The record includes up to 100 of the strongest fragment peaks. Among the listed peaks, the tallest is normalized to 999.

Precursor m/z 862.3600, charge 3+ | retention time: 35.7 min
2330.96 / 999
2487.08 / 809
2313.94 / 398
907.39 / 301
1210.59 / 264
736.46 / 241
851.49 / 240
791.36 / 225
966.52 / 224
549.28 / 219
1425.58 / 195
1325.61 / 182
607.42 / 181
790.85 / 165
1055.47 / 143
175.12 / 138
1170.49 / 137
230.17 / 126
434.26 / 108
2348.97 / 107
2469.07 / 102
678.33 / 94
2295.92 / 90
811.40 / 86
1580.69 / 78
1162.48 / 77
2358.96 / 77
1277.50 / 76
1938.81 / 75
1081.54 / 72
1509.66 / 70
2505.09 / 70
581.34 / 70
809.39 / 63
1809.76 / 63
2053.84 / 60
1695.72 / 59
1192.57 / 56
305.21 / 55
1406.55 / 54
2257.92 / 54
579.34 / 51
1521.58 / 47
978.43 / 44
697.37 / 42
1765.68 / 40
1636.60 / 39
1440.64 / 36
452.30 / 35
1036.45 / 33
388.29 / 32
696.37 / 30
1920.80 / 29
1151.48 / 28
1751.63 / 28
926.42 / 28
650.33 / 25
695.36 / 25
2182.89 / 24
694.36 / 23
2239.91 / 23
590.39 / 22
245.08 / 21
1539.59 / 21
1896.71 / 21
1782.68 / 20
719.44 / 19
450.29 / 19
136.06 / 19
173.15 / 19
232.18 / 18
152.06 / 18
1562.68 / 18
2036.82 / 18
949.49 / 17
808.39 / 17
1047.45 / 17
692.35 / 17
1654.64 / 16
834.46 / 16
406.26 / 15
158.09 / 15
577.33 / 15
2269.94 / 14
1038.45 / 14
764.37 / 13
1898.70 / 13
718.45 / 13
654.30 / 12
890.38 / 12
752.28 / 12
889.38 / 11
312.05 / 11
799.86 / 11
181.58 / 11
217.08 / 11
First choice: [TMTpro]-EDENDAS[Phospho]DDEDDDEK[TMTpro]R, probability 99%
Molecular formula: C86[13C]14H156N23[15N]4O50P; Calculated mass: 2584.0583 Da; Mass error: -0.1 ppm; Explained intensity: 47%; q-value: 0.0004; Source protein: PAX3- and PAX7-binding protein 1 (Paxbp1, P58501); Location: 258-273; Species: Mus musculus; Precursor neutral mass: 2584.058 Da; Order taken from the database: N4-D5
Interpreted peaks:
y1-NH3 158.09
y1 175.12
int(DE-CO) 217.08
int(DE) 245.08
whole tag 305.21
a1 406.26
b1 434.26
b2 549.28
y2-NH3 590.39
y2 607.42
a3 650.33
y8-H2O++ 654.30
b3 678.33
y3-H2O 718.45
y3-NH3 719.44
y3 736.46
y11-H3PO4++ 790.85
y11-H3PO4++ isotope 791.36
y4-NH3 834.46
y4 851.49
b5-H2O 889.38
b5-H2O isotope 890.38
b5 907.39
y5-NH3 949.49
y5 966.52
b6 978.43
b7-H3PO4 1047.45
y6 1081.54
b8-H3PO4 1162.48
y7-H2O 1192.57
y7 1210.59
b9-H3PO4 1277.50
y8 1325.61
b10-H3PO4 1406.55
y9 1440.64
y10-H3PO4 1509.66
b11-H3PO4 1521.58
y11-H3PO4 1580.69
b12-H3PO4 1636.60
y12-H3PO4 1695.72
b13-H3PO4 1751.63
y13-H3PO4 1809.76
y14-H3PO4 1938.81
y15-H3PO4 2053.84

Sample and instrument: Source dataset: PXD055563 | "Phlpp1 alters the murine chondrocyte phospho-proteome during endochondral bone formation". The sample analysed here came from Mus musculus. Recorded for this sample: material: chondrocytes; extract: phosphopeptide enriched (Fe-NTA); fraction: 07. Enzyme used for proteolysis: trypsin. Spectrometer: Orbitrap Fusion Lumos.